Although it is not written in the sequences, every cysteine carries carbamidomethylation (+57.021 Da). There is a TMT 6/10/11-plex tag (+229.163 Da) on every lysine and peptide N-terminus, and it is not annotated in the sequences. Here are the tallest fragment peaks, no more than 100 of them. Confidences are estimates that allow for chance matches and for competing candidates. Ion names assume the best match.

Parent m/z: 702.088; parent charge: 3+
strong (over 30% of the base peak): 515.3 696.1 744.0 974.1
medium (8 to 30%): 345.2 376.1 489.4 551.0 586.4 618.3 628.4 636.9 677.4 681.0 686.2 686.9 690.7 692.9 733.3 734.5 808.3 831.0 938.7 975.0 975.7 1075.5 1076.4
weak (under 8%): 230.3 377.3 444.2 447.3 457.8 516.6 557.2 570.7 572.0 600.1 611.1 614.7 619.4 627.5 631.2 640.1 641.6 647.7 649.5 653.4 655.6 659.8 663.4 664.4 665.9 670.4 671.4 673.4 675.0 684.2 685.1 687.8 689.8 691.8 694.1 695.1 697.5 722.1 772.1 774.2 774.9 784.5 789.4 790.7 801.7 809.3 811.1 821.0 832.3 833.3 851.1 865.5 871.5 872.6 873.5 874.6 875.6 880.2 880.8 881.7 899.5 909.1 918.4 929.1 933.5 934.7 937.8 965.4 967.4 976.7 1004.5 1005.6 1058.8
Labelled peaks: 515.3 = b5²⁺; 744.0 = b10²⁺; 696.1 = p-H2O³⁺; 618.3 = y3; 1075.5 = y8; 686.2 = b9²⁺; 636.9 = b8²⁺; 733.3 = y4; 586.4 = b7²⁺; 551.0 = b6²⁺; 808.3 = b11²⁺; 489.4 = y2; 677.4 = b9-H2O²⁺; 376.1 = y1; 831.0 = y11²⁺; 1076.4 = y8 13C; 345.2 = b1; 933.5 = y6; 832.3 = y5; 1004.5 = y7; 934.7 = y6 13C; 557.2 = b3; 619.4 = y3 13C; 1005.6 = y7 13C; 444.2 = b2; 377.3 = y1 13C
Proposed sequence: DVLKN[Deamidated]AATVDELK
Confidence in the match: near certain
Mods: deamidation on N5 | Calculated monoisotopic mass: 2103.2396 Da | Explained intensity: 53% | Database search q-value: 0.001 | Protein match: SH3-containing GRB2-like protein 3-interacting protein 1 (Sgip1, Q8VD37) | Protein positions: 128-140 | Taxon: Mus musculus

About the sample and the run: The study covers Homo sapiens and Mus musculus. Sample conditions: material: hippocampus; tmt channels: Ubqln2 knockout and wild type littermates mixed; method: TMT10-plex SPS-MS3, Orbitrap Fusion; fraction: 4. The digest was prepared with trypsin. Fragmentation was done with CID. Fragments were measured at unit resolution, so match them within 0.5 m/z.